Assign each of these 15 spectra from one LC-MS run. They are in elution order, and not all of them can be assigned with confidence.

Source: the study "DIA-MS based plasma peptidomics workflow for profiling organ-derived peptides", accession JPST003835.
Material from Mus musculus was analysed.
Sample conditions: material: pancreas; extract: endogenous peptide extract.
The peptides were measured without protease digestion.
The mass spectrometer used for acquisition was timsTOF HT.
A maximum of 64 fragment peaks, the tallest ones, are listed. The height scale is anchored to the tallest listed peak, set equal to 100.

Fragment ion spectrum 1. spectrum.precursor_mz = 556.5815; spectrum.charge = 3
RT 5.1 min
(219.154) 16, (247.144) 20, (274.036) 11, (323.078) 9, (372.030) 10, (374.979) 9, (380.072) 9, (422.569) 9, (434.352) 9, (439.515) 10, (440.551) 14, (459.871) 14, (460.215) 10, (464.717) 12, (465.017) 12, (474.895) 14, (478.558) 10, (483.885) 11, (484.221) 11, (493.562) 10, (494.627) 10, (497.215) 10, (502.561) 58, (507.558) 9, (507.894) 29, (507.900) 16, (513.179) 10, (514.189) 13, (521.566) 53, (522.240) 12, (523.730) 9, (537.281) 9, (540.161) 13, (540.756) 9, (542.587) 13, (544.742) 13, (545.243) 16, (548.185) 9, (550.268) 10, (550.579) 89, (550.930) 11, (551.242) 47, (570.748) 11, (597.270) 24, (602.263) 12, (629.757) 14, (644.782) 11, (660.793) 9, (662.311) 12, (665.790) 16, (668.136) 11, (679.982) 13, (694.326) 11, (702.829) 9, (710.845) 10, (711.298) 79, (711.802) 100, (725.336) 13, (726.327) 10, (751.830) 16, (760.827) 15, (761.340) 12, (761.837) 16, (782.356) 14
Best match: FVDNHDNQRGHGAGGS
Conf.: low, 60%
Measured neutral mass: 1666.723 Da
Peak labels: 247.144 [b2] | 507.558 [y15^3] | 550.579 [p-H2O^3] | 644.782 [y13-H2O^2] | 660.793 [b11^2] | 711.298 [y14^2] | 711.802 [y14^2 M+1] | 751.830 [y15-H2O^2] | 760.827 [y15^2]

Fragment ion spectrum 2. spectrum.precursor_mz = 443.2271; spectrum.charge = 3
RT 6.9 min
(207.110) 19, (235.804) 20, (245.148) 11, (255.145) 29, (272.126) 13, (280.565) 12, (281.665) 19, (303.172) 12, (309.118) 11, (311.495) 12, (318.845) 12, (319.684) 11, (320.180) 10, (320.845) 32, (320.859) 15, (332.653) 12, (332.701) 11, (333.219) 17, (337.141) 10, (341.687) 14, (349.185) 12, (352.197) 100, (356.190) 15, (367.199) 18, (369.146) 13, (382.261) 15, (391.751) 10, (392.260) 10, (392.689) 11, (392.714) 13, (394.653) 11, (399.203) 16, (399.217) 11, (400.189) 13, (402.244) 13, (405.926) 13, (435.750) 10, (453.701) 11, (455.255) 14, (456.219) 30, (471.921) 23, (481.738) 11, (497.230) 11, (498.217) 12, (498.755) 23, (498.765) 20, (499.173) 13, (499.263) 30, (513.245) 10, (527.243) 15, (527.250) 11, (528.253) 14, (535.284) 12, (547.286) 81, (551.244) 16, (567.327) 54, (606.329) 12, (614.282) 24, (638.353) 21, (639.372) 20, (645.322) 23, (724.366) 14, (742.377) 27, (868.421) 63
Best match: SFPKDDASKPVH
Conf.: very high, 99%
Error: +2.0 ppm
Protein's organism: Mus musculus
Measured neutral mass: 1326.659 Da
Residues the ladder does not order: S1-F2, S8-K9, V11-H12
Peak labels: 207.110 [a2] | 255.145 [y2] | 319.684 [y6^2] | 337.141 [b6-NH3^2] | 352.197 [y3] | 498.755 [y9^2] | 527.243 [int PKDDA] | 528.253 [b10-H2O^2] | 547.286 [y10^2] | 567.327 [y5] | 638.353 [y6] | 868.421 [y8]

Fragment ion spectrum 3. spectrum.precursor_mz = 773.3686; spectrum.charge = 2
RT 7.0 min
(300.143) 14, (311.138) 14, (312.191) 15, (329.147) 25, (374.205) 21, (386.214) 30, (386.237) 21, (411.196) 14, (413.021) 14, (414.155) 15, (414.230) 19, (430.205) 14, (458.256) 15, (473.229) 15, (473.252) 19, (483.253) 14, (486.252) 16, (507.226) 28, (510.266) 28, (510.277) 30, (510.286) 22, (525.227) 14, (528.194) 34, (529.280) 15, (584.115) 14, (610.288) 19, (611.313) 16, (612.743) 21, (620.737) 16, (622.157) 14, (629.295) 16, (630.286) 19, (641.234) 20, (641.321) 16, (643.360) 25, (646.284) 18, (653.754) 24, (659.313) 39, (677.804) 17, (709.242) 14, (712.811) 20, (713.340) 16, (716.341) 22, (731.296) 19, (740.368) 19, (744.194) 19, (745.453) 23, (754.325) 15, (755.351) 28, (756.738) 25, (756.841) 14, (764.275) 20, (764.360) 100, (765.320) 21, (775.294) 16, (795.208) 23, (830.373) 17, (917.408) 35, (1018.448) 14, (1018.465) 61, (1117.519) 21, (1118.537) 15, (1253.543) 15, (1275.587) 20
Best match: GVNGTVTSNGADSPRN
Conf.: very high, 99%
Error: +3.1 ppm
Protein's organism: Mus musculus
Measured neutral mass: 1544.723 Da
Residues the ladder does not order: G1-N3, G4-T5, A11-D12, P14-N16
Peak labels: 311.138 [b4-NH3] | 386.214 [y3] | 411.196 [b5-H2O] | 473.252 [y4] | 510.266 [b6-H2O] | 611.313 [b7-H2O] | 629.295 [y13-H2O^2] | 659.313 [y6] | 716.341 [y7] | 764.360 [p-H2O^2] | 830.373 [y8] | 917.408 [y9] | 1018.448 [y10] | 1117.519 [y11] | 1275.587 [y13]

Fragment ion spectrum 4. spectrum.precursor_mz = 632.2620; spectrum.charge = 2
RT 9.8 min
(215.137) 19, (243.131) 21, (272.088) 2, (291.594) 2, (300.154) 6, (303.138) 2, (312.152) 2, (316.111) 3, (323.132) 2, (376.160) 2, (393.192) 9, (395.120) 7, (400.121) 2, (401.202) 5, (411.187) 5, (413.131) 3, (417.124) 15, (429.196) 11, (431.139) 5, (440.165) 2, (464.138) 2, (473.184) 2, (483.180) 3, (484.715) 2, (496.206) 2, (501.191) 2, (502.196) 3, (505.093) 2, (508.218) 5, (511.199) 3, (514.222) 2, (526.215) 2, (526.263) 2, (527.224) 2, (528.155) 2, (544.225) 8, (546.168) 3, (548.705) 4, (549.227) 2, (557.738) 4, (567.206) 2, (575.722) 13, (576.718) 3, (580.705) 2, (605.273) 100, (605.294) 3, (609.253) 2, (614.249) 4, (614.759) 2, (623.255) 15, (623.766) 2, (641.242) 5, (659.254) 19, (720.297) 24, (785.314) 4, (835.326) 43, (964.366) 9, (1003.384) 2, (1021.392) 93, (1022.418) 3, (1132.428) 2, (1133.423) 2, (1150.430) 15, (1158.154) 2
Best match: LEGEDDPDRSM
Conf.: very high, 99%
Error: +0.8 ppm
Protein's organism: Mus musculus
Measured neutral mass: 1262.509 Da
Residues the ladder does not order: none
Peak labels: 215.137 [a2] | 243.131 [b2] | 300.154 [b3] | 303.138 [y5^2] | 316.111 [int EGE] | 376.160 [y3-NH3] | 393.192 [y3] | 401.202 [a4] | 411.187 [b4-H2O] | 417.124 [int GEDD] | 429.196 [b4] | 431.139 [int EGED] | 502.196 [y9-H2O^2] | 508.218 [y4] | 511.199 [y9^2] | 514.222 [b9^2] | 526.215 [b5-H2O] | 544.225 [b5] | 549.227 [b10-NH3^2] | 557.738 [b10^2] | 567.206 [y10-NH3^2] | 575.722 [y10^2] | 605.273 [y5] | 623.255 [p-H2O^2] | 641.242 [b6-H2O] | 659.254 [b6] | 720.297 [y6] | 835.326 [y7] | 964.366 [y8] | 1003.384 [y9-H2O] | 1021.392 [y9] | 1132.428 [y10-H2O] | 1133.423 [y10-NH3] | 1150.430 [y10]

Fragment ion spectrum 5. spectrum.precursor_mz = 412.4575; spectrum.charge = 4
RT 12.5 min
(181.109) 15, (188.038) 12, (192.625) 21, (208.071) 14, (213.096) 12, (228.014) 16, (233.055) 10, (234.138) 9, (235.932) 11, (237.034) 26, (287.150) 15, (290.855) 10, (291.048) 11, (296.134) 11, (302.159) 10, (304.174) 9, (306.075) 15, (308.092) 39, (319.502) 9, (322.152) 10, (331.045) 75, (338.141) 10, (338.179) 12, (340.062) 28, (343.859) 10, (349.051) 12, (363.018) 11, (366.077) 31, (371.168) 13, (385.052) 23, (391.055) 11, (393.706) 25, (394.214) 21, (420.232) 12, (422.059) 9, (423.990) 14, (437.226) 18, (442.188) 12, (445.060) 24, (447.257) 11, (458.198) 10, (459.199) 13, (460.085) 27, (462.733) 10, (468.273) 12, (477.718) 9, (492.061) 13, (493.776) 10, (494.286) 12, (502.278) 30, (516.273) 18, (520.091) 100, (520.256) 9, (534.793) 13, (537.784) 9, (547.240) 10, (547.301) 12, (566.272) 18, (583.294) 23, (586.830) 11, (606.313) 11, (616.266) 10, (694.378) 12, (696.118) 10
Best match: FRFDKLSHASSSAGH
Conf.: high, 90%
Error: +2.9 ppm
Protein's organism: Mus musculus
Measured neutral mass: 1645.801 Da
Residues the ladder does not order: F1-R2, F3-D4, L6-H8, A9-S10, S12-A13, G14-H15
Peak labels: 213.096 [y2] | 287.150 [b2-NH3] | 304.174 [b2] | 371.168 [y4] | 458.198 [y5] | 516.273 [b8^2] | 566.272 [b4] | 616.266 [y7] | 694.378 [b5]

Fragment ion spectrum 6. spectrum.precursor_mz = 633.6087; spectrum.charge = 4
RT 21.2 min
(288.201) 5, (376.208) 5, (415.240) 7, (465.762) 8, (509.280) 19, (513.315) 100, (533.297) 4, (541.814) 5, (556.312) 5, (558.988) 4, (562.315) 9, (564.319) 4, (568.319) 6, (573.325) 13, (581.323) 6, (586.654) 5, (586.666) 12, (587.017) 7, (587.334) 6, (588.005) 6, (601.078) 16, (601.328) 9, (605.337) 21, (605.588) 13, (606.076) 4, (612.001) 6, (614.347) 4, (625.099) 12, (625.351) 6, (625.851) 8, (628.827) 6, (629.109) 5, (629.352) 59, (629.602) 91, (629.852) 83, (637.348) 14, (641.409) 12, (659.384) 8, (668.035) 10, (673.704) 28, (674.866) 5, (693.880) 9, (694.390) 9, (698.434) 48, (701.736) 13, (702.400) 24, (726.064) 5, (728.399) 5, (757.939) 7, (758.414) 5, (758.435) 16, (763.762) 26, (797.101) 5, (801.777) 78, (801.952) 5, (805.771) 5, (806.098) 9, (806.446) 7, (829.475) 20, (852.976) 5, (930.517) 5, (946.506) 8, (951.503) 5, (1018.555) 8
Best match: KNWQNVRALYIKSTMGKPQRL
Conf.: very high, 99%
Error: +4.0 ppm
Protein's organism: Mus musculus
Measured neutral mass: 2530.406 Da
Residues the ladder does not order: Q4-V6, R7-Y10, P18-Q19, R20-L21
Peak labels: 288.201 [y2] | 415.240 [y7^2] | 465.762 [y8^2] | 509.280 [y9^2] | 513.315 [y4] | 564.319 [y10-H2O^2] | 568.319 [b14^3] | 573.325 [y10^2] | 588.005 [y15^3] | 612.001 [b15^3] | 628.827 [b10-NH3^2] | 629.109 [p-H2O^4] | 629.352 [p-NH3^4] | 629.602 [p-NH3^4 M+1] | 629.852 [p-NH3^4 M+2] | 637.348 [b10^2] | 641.409 [y5] | 673.704 [b17^3] | 693.880 [b11^2] | 698.434 [y6] | 701.736 [y18^3] | 702.400 [y12-H2O^2] | 757.939 [b12^2] | 763.762 [y19^3] | 801.777 [y20^3] | 829.475 [y7] | 930.517 [y8]

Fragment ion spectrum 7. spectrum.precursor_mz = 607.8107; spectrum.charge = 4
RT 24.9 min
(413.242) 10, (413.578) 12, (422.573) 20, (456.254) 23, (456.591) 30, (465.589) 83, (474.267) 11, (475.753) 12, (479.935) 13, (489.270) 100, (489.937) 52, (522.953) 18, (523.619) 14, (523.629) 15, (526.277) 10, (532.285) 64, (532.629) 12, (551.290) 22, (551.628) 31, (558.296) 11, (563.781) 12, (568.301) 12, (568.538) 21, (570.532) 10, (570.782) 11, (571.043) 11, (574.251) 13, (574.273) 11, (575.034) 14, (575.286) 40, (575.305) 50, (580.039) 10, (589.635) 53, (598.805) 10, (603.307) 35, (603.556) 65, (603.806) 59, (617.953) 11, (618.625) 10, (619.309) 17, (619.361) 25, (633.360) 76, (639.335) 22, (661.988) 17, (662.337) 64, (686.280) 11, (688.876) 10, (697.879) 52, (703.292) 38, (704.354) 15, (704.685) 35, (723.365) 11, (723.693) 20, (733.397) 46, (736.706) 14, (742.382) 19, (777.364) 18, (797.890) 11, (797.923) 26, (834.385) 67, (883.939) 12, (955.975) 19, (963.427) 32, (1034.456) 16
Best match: GFLKGLLQRDHEAEGDSGKEEL
Conf.: high, 90%
Error: +4.4 ppm
Protein's organism: Mus musculus
Measured neutral mass: 2427.214 Da
Residues the ladder does not order: G1-L3, K4-H11, K19-E20, E21-L22
Peak labels: 422.573 [b11^3] | 465.589 [b12^3] | 489.270 [b13^3] | 532.285 [b14^3] | 551.290 [b15^3] | 551.628 [b15^3 M+1] | 575.305 [y5] | 589.635 [b16^3] | 603.307 [p-H2O^4] | 603.556 [p-NH3^4] | 603.806 [p-NH3^4 M+1] | 633.360 [b11^2] | 662.337 [y6] | 688.876 [b12-H2O^2] | 697.879 [b12^2] | 704.354 [y19^3] | 704.685 [y19^3 M+1] | 723.365 [b20^3] | 723.693 [b20^3 M+1] | 733.397 [b13^2] | 777.364 [y7] | 797.923 [b14^2] | 834.385 [y8] | 883.939 [b16^2] | 955.975 [b18^2] | 963.427 [y9] | 1034.456 [y10]

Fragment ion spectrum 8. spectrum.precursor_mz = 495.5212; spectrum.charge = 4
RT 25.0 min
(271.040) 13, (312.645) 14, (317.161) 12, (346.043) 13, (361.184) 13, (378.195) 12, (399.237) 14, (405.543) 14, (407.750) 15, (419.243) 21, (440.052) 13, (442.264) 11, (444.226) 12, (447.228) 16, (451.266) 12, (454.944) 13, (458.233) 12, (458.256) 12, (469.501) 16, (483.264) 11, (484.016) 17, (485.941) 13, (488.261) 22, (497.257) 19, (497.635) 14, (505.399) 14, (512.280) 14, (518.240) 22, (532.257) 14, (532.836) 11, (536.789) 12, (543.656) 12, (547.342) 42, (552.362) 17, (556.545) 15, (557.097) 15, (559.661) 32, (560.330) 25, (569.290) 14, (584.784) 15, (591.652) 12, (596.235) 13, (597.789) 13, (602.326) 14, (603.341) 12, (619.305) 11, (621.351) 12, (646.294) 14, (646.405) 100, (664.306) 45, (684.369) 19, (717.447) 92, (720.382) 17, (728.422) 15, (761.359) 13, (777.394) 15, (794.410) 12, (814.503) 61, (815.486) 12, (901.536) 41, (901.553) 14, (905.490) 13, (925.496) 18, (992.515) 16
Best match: (+42.01)-METRYNLKSPAVKRLM
Conf.: high, 90%
Error: +3.3 ppm
Protein's organism: Mus musculus
Measured neutral mass: 1978.056 Da
Residues the ladder does not order: M1-E2, T3-K8, R14-M16
Peak labels: 399.237 [y7-NH3^2] | 407.750 [y7^2] | 419.243 [y3] | 442.264 [y8-H2O^2] | 451.266 [y8^2] | 547.342 [y4] | 552.362 [int PAVKR] | 559.661 [y14^3] | 646.405 [y5] | 717.447 [y6] | 814.503 [y7] | 901.536 [y8]

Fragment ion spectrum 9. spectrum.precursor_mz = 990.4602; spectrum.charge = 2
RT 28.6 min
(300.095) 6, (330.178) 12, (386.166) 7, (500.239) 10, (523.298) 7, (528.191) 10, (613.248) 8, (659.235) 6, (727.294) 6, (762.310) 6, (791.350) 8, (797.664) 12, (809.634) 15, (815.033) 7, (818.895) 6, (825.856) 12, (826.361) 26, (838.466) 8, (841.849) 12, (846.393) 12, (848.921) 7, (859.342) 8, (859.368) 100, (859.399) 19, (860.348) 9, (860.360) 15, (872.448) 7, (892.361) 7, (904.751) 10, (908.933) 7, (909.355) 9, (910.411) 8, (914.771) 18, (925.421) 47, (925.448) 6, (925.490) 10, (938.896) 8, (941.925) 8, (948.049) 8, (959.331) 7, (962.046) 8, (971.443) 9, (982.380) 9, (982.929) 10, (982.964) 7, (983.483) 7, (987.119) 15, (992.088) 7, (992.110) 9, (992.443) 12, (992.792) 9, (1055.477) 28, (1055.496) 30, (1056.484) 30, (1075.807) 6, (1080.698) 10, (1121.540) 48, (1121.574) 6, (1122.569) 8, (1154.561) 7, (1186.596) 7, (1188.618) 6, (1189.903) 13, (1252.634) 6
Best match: PPSDDSQVVPVPPTDDSVE
Conf.: high, 90%
Error: +2.6 ppm
Protein's organism: Mus musculus
Measured neutral mass: 1978.906 Da
Residues the ladder does not order: P1-Q7, P10-V11, P13-E19
Peak labels: 613.248 [int PPTDDS] | 727.294 [b7] | 762.310 [y7] | 826.361 [b8] | 859.368 [y8] | 925.421 [b9] | 1055.496 [y10] | 1121.540 [b11] | 1154.561 [y11]

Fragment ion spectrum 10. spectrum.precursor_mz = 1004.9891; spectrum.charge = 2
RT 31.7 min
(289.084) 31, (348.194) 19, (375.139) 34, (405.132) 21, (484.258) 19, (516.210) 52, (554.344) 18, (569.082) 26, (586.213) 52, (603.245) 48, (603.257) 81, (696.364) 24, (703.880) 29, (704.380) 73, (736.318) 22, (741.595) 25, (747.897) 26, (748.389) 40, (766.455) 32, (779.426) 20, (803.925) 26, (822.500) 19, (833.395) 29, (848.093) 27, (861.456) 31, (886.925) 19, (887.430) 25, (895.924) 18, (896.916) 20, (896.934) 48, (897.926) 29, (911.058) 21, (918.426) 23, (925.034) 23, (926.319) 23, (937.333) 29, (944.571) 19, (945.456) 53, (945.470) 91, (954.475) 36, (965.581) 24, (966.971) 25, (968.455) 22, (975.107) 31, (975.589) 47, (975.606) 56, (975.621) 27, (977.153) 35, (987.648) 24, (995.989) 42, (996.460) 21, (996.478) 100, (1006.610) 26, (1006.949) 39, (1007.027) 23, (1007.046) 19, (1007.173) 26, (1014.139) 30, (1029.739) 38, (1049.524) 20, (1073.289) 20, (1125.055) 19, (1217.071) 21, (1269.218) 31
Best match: (+42.01)-MDNLSPEEVQLRAHQVT
Conf.: high, 90%
Error: -2.4 ppm
Protein's organism: Mus musculus
Measured neutral mass: 2007.964 Da
Residues the ladder does not order: M1-D2, P6-A13, H14-Q15
Peak labels: 289.084 [b2] | 375.139 [a3] | 484.258 [y4] | 516.210 [b4] | 586.213 [b5-NH3] | 603.245 [b5] | 703.880 [y12^2] | 803.925 [y14^2] | 886.925 [b15-H2O^2] | 887.430 [b15-H2O^2 M+1] | 895.924 [b15^2] | 945.456 [b16^2] | 995.989 [p-H2O^2] | 996.478 [p-NH3^2]

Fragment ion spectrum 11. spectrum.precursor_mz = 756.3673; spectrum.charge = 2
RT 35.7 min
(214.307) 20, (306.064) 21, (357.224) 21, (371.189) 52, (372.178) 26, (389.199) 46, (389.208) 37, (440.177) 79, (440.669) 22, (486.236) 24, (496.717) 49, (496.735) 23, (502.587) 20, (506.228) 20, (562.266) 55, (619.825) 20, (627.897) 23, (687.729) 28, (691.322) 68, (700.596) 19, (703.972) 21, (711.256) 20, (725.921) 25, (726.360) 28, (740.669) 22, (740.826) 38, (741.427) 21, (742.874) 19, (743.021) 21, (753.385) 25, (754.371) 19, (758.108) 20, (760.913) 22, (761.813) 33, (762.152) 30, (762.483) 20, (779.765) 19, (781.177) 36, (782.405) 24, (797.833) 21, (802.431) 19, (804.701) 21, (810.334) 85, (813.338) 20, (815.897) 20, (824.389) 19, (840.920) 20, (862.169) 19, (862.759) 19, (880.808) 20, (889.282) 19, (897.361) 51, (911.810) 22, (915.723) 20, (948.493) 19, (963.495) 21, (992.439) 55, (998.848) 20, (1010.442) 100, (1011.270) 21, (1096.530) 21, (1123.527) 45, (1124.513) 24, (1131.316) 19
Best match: VHDEDDVSLIQEL
Conf.: high, 90%
Error: +3.3 ppm
Protein's organism: Mus musculus
Measured neutral mass: 1510.720 Da
Residues the ladder does not order: V1-D6, Q11-L13
Peak labels: 371.189 [y3-H2O] | 372.178 [y3-NH3] | 389.199 [y3] | 440.177 [b8-H2O^2] | 496.717 [b9-H2O^2] | 562.266 [b10^2] | 711.256 [b6] | 810.334 [b7] | 897.361 [b8] | 992.439 [b9-H2O] | 1010.442 [b9] | 1123.527 [b10]

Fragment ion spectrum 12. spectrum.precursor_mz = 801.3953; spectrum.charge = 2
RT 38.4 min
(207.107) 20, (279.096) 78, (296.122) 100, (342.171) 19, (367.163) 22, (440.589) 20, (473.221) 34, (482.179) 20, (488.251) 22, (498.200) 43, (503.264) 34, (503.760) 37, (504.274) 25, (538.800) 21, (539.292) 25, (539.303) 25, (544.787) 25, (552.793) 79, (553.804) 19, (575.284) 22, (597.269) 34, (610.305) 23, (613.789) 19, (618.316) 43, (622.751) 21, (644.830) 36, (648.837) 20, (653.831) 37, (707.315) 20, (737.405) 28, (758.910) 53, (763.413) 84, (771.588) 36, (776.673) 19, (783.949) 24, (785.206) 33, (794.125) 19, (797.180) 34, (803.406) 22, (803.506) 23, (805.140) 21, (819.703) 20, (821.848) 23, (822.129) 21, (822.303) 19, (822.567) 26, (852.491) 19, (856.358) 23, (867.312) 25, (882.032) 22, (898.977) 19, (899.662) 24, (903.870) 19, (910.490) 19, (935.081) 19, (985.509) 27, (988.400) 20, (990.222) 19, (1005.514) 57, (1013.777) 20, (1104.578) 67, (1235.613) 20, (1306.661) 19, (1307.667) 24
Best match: KFSTWINQVMAYN
Conf.: high, 90%
Error: +3.3 ppm
Protein's organism: Mus musculus
Measured neutral mass: 1600.776 Da
Residues the ladder does not order: K1-I6, N7-Q8, Y12-N13
Peak labels: 279.096 [y2-NH3] | 296.122 [y2] | 367.163 [y3] | 488.251 [int STWI] | 498.200 [y4] | 503.264 [b8^2] | 552.793 [b9^2] | 597.269 [y5] | 618.316 [b10^2] | 644.830 [b11-H2O^2] | 653.831 [b11^2] | 763.413 [b6] | 1005.514 [b8] | 1104.578 [b9] | 1235.613 [b10] | 1306.661 [b11] | 1307.667 [b11 M+1]

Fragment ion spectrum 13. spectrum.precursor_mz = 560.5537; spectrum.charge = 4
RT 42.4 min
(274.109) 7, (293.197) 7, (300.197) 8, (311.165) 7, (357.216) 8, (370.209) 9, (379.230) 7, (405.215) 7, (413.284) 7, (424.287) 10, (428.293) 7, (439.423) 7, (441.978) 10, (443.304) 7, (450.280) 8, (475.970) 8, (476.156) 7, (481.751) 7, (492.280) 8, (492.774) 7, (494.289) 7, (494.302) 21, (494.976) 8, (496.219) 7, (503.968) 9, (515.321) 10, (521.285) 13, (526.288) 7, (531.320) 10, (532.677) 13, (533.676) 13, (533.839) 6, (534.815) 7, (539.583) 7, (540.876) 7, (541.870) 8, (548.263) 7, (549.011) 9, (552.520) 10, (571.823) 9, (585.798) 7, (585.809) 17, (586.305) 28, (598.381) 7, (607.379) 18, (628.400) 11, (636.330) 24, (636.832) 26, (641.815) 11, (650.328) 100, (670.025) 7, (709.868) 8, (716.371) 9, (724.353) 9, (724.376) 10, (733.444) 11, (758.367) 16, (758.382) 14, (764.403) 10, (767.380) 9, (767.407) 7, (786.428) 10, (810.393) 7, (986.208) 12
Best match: TLRMRGTPAGEEFSVLKSLF
Conf.: high, 90%
Error: +1.2 ppm
Protein's organism: Mus musculus
Measured neutral mass: 2238.186 Da
Residues the ladder does not order: T1-A9, F13-S14, K17-F20
Peak labels: 492.774 [b9^2] | 494.302 [y4] | 521.285 [b10^2] | 526.288 [y9-H2O^2] | 585.809 [b11^2] | 607.379 [y5] | 641.815 [b12-NH3^2] | 650.328 [b12^2] | 758.367 [b14-H2O^2] | 767.380 [b14^2]

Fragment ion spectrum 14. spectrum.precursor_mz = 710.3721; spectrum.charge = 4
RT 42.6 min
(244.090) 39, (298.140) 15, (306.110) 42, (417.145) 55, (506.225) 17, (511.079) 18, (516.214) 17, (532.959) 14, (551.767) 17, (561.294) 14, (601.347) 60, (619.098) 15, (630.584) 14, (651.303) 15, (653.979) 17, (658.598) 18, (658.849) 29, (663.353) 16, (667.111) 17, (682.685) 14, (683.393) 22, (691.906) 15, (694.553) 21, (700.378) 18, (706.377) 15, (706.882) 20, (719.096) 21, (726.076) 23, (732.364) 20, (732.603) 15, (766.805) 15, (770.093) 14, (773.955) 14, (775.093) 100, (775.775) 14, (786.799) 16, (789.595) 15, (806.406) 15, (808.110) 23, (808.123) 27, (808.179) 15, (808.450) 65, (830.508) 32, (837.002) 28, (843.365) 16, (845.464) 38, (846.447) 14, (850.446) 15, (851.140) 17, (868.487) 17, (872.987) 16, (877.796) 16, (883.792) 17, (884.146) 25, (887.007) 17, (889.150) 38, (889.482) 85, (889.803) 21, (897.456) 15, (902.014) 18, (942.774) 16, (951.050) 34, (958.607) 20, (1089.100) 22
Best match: (+42.01)-MDQVM(+15.99)QFVEPSRQFVKDSIRLVK
Conf.: high, 90%
Error: +0.9 ppm
Protein's organism: Mus musculus
Measured neutral mass: 2837.459 Da
Residues the ladder does not order: D2-Q3, P10-V15, D17-K23
Peak labels: 417.145 [b3] | 516.214 [b4] | 601.347 [y15^3] | 667.111 [y22^4] | 683.393 [y17^3] | 726.076 [y18^3] | 775.093 [y19^3] | 808.110 [y20^3] | 830.508 [y7] | 837.002 [y14^2] | 889.150 [y22^3] | 889.482 [y22^3 M+1] | 951.050 [y16^2] | 958.607 [y8]

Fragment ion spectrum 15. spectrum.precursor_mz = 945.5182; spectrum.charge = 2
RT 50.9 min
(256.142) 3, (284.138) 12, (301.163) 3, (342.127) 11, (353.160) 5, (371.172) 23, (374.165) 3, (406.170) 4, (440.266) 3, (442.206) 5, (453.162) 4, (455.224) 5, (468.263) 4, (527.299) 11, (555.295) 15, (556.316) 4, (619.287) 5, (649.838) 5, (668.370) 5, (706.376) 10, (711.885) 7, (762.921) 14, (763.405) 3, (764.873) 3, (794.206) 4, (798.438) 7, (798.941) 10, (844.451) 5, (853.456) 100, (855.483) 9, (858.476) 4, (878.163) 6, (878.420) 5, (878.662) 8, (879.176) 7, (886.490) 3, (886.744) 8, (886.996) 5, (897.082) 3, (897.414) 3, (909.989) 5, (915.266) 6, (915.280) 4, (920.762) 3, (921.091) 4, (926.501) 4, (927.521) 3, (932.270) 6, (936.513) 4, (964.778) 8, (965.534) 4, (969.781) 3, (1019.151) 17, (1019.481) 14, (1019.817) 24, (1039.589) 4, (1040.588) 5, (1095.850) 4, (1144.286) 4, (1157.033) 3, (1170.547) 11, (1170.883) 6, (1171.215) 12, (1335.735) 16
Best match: ALPWSPAQINTRFLLY
Conf.: very high, 99%
Error: +1.0 ppm
Measured neutral mass: 1889.022 Da
Residues the ladder does not order: P3-W4, P6-Q8, N10-R12, F13-L14, L15-Y16
Peak labels: 353.160 [int PWS-H2O] | 371.172 [int PWS] | 440.266 [a4] | 442.206 [int WSPA] | 468.263 [b4] | 527.299 [a5] | 555.295 [b5] | 668.370 [b12^2] | 711.885 [y12^2] | 798.438 [b14^2] | 798.941 [b14^2 M+1] | 844.451 [y14-H2O^2] | 853.456 [y14^2] | 909.989 [y15^2] | 926.501 [y7] | 936.513 [p-H2O^2] | 1039.589 [y8] | 1040.588 [y8 M+1] | 1335.735 [b12]